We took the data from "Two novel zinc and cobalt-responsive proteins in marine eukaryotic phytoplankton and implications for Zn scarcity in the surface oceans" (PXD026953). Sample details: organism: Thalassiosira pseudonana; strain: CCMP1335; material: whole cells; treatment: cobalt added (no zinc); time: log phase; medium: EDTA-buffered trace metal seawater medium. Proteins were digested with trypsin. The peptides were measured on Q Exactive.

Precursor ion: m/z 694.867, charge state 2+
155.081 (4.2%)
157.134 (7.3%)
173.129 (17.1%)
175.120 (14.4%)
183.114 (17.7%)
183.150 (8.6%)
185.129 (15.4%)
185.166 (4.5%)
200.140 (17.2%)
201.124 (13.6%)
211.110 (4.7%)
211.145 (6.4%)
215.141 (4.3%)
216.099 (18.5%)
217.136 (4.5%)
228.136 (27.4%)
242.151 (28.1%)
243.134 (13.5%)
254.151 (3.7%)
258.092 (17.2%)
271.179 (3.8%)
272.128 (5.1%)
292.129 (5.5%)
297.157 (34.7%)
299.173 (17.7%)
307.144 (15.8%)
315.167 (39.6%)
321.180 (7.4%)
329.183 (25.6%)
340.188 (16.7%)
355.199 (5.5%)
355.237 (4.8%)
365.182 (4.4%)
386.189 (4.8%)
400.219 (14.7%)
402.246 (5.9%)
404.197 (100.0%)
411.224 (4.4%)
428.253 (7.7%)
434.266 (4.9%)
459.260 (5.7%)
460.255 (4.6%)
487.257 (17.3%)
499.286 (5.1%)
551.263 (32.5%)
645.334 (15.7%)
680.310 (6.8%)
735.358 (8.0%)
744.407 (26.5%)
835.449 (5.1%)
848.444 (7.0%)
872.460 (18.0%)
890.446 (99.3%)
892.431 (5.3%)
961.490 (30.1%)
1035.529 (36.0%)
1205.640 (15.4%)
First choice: VTNLAPLEFPC[+57.0215]K, 99%
PTMs: carbamidomethylation on C11
Molecular formula: C63H101N15O18S
Theoretical neutral mass: 1387.7170 Da
Matched intensity: 73%
Source protein: Uncharacterized protein (THAPSDRAFT_24512, B8CAG8)
Location: 231-242
Peak assignments:
155.081 (4.2%) [?]
157.134 (7.3%) [int. LA-CO]
173.129 (17.1%) [a2]
175.120 (14.4%) [?]
183.114 (17.7%) [b2-H2O]
183.150 (8.6%) [int. PL-CO]
185.129 (15.4%) [int. LA]
185.166 (4.5%) [?]
200.140 (17.2%) [int. NL-CO]
201.124 (13.6%) [b2]
211.110 (4.7%) [?]
211.145 (6.4%) [int. PL]
215.141 (4.3%) [int. LE-CO]
216.099 (18.5%) [int. TN]
217.136 (4.5%) [?]
228.136 (27.4%) [int. NL]
242.151 (28.1%) [?]
243.134 (13.5%) [int. LE]
254.151 (3.7%) [?]
258.092 (17.2%) [int. PC[+57.0215]]
271.179 (3.8%) [?]
272.128 (5.1%) [?]
292.129 (5.5%) [?]
297.157 (34.7%) [b3-H2O]
299.173 (17.7%) [int. NLA]
307.144 (15.8%) [y2]
315.167 (39.6%) [b3]
321.180 (7.4%) [?]
329.183 (25.6%) [int. TNL]
340.188 (16.7%) [int. PLE]
355.199 (5.5%) [?]
355.237 (4.8%) [?]
365.182 (4.4%) [?]
386.189 (4.8%) [y3-H2O]
400.219 (14.7%) [int. TNLA]
402.246 (5.9%) [?]
404.197 (100.0%) [y3]
411.224 (4.4%) [b4-NH3]
428.253 (7.7%) [b4]
434.266 (4.9%) [?]
459.260 (5.7%) [?]
460.255 (4.6%) [?]
487.257 (17.3%) [int. PLEF]
499.286 (5.1%) [b5]
551.263 (32.5%) [y4]
645.334 (15.7%) [y11^2]
680.310 (6.8%) [y5]
735.358 (8.0%) [?]
744.407 (26.5%) [?]
835.449 (5.1%) [?]
848.444 (7.0%) [?]
872.460 (18.0%) [?]
890.446 (99.3%) [y7]
892.431 (5.3%) [?]
961.490 (30.1%) [y8]
1035.529 (36.0%) [?]
1205.640 (15.4%) [?]